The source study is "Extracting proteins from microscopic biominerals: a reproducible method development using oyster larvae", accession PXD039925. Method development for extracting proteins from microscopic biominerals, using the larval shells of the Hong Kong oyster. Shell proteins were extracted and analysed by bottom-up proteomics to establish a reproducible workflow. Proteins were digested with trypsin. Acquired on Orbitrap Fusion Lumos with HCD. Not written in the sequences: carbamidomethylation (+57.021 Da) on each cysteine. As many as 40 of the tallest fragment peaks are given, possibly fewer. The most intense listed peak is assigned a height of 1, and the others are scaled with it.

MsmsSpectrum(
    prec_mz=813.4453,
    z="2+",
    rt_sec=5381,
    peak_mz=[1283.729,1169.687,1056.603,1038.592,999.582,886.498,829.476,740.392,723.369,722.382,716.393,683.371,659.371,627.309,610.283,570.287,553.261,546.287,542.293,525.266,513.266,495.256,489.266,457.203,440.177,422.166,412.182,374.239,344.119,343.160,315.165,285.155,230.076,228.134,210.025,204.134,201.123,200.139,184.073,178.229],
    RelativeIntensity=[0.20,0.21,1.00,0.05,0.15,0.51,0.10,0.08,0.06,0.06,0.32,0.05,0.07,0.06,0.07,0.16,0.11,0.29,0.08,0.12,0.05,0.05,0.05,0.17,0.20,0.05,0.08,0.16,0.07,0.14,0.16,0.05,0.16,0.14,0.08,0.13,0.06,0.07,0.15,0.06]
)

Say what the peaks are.
1056.603	y12
886.498	y10
716.393	y8
546.287	y6
1169.687	y13
1283.729	y14
440.177	b5-NH3
457.203	b5
315.165	a4
374.239	y4
230.076	b3
570.287	b6
999.582	y11
343.160	b4
228.134	internal IN
204.134	y2
553.261	b6-NH3
829.476	y9
542.293	a6
740.392	b8
659.371	y7
610.283	b7-NH3
200.139	internal IN-CO
722.382	b8-H2O
723.369	b8-NH3
627.309	b7
285.155	internal NIG
489.266	y5
1038.592	y12-H2O

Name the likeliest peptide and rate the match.
GGDINIGLGLGIGDGIGK - secure, 99%

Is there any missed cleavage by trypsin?
None present.

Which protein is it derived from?
Uncharacterized protein (A0A8W8P2Z1, Magallana gigas), residues 230 to 247; number of other genes with the same peptide: 2.

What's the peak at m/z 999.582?
The m/z 999.582 peak is y11, meaning the last 11 residues (LGLGIGDGIGK), charge 1+.

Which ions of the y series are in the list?
y2, y4, y5, y6, y7, y8, y9, y10, y11, y12, y13 and y14.